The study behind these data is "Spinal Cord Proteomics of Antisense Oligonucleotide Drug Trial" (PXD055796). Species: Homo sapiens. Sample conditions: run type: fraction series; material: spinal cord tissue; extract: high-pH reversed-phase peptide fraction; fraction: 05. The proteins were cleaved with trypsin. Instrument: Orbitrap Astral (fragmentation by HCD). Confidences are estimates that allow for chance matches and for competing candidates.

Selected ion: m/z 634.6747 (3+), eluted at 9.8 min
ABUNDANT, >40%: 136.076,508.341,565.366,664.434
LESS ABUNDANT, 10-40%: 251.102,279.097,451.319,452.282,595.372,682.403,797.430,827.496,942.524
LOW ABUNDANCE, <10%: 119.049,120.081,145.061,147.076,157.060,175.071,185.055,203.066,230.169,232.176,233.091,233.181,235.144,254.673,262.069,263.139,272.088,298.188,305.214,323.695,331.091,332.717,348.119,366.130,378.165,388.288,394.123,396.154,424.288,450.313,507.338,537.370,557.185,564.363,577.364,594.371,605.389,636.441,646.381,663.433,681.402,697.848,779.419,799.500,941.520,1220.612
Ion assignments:
451.319,y1 +K(+304.21)
508.341,y2 +G
254.673,y2 2+
595.372,y3 +S
298.188,y3 2+
682.403,y4 +S
797.430,y5 +D
452.282,b1 +(+304.21)-F
565.366,b2 +L
664.434,b3 +V
827.496,b4 +Y
942.524,b5 +D
1220.612,b7 +YD
577.364,y3-H2O
779.419,y5-H2O
424.288,a1
537.370,a2
636.441,a3
799.500,a4
145.061,SG internal
147.076,SS-CO internal
157.060,SS-H2O internal
175.071,SS internal
185.055,DS-H2O internal
203.066,DS internal
235.144,VY-CO internal
251.102,YD-CO internal
263.139,VY internal
279.097,YD internal
348.119,YDS-H2O internal
366.130,YDS internal
378.165,VYD internal
394.123,DYD internal
557.185,YDYD internal
120.081,F immonium
136.076,Y immonium
305.214,tag ion
Leading candidate: (+304.21)-FLVYDYDSSGK(+304.21) (prob. 0.99)
Mods: a TMTpro tag on the N-terminus and a TMTpro tag on K11
Precursor mass error: -2.4 ppm
Matched intensity: 90%
Bond coverage: 10 of 10
Source protein: Copine-6 (CPNE6, O95741)
Location: 225-235
Precursor neutral mass: 1901.002 Da